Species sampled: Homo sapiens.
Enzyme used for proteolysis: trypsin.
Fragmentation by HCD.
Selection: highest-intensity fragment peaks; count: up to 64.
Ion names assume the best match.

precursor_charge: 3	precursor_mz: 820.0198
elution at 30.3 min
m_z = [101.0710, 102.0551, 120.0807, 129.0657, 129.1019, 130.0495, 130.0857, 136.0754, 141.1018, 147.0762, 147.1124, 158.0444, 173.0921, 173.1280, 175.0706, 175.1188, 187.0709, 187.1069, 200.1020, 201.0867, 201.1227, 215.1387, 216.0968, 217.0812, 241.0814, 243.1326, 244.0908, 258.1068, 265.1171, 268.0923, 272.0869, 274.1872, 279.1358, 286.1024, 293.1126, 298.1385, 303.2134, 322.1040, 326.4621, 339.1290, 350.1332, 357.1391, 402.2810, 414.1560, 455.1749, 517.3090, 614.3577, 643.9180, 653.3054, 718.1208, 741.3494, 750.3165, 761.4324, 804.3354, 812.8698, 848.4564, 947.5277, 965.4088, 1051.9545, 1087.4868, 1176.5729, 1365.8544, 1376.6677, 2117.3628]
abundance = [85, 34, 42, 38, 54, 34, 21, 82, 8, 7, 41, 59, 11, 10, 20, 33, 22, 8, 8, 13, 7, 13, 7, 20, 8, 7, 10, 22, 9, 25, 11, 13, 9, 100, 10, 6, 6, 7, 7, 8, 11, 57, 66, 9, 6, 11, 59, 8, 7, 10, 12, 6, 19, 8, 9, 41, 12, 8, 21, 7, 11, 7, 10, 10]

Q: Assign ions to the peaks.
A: 147.1124 [y(1) +K] | 303.2134 [y(2) +R] | 402.2810 [y(3) +V] | 517.3090 [y(4) +D] | 614.3577 [y(5) +P] | 761.4324 [y(6) +F] | 848.4564 [y(7) +S] | 947.5277 [y(8) +V] | 1376.6677 [y(12)] | 158.0444 [b(1) +(+42.01)-D] | 286.1024 [b(2) +Q] | 357.1391 [b(3) +A] | 414.1560 [b(4) +G] | 129.1019 [y(1)-H2O] | 130.0857 [y(1)-NH3] | 268.0923 [b(2)-H2O] | 339.1290 [b(3)-H2O] | 130.0495 [a(1)] | 258.1068 [a(2)] | 129.0657 [internal-AG] | 173.0921 [internal-AE-CO] | 187.0709 [internal-GE] | 187.1069 [internal-VS] | 200.1020 [internal-QA] | 201.0867 [internal-AE] | 216.0968 [internal-EN-CO] | 244.0908 [internal-EN] | 265.1171 [internal-EY-CO] | 293.1126 [internal-EY] | 350.1332 [internal-GEY] | 101.0710 [imm Q] | 102.0551 [imm E] | 120.0807 [imm F] | 136.0754 [imm Y]

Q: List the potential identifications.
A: (+42.01)-DQAGEYEC(+57.02)SAENDVSFPDVRK
Estimated confidence: firm, 99%